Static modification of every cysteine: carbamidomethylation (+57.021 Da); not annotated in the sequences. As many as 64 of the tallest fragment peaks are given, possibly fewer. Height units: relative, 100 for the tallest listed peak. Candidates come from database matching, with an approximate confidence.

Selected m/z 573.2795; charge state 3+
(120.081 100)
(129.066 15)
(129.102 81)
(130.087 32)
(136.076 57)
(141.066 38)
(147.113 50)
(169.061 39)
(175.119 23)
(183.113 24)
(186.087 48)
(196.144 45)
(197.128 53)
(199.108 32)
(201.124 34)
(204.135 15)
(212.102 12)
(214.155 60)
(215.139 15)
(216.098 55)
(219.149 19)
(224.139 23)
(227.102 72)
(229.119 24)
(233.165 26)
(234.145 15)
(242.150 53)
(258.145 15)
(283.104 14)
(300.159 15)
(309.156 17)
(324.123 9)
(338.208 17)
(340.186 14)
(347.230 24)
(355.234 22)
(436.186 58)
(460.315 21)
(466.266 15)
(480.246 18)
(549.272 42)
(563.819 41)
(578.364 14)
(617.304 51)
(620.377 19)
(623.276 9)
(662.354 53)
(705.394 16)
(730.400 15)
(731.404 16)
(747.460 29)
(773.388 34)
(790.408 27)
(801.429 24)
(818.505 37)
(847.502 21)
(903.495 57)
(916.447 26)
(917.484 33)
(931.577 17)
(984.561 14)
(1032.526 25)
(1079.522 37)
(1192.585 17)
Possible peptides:
* ANNPELYDAIHDAFK - firm, 99%
Mods: none
Calculated monoisotopic mass: 1716.8107 Da
Explained intensity: 33%
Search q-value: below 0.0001
Precursor neutral mass: 1716.817 Da
Residues the ladder does not order: A1-N2, N3-E5, A9-I10, A13-F14
What each peak is:
immonium F 120.081
y1-H2O 129.102
y1-NH3 130.087
immonium Y 136.076
y1 147.113
b2-NH3 169.061
y3++ 183.113
b2 186.087
b3-NH3 283.104
y5++ 309.156
internal PEL 340.186
y4 480.246
y5 617.304
y7 801.429
y8 916.447
y9 1079.522
y10 1192.585

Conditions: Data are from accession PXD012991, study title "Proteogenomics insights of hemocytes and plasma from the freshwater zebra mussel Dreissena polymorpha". The sample was taken from Dreissena polymorpha. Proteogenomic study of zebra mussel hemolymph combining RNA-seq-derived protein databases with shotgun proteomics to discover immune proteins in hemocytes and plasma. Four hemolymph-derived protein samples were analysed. Digestion of the proteins employed trypsin. The data come from Q Exactive.